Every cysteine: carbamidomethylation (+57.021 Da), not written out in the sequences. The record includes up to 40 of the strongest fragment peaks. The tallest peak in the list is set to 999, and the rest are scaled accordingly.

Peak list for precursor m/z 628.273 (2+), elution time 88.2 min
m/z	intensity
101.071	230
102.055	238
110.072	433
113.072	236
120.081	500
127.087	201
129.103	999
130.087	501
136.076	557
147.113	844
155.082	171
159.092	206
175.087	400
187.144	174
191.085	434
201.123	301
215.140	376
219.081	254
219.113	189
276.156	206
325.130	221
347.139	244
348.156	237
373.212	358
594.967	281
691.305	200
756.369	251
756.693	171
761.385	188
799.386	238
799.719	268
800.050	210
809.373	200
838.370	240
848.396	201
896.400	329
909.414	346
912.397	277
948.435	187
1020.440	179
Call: M[Oxidation]AQAFEDWNK
Match probability: 99%
Elemental formula: C55H78N14O18S
Monoisotopic mass: 1254.5339 Da
Explained intensity: 47%
Bond coverage: 5 of 9
Protein: 6-phosphogluconate dehydrogenase, decarboxylating (PGD, P52209)
Assignments:
ion	m/z
immonium Q	101.07
immonium E	102.06
immonium F	120.08
y_1-H2O	129.10
y_1-NH3	130.09
y_1	147.11
b_2-CH4SO	155.08
immonium W	159.09
a_2	191.09
b_2	219.08
b_3	347.14
internal AFE	348.16
y_5	691.31
y_6	838.37
y_7	909.41
y_8-NH3	1020.44

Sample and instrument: Species of origin: Homo sapiens. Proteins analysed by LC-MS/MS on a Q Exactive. Conditions of this sample: method: Q Exactive, LC-MS/MS. Spectra were acquired by HCD fragmentation.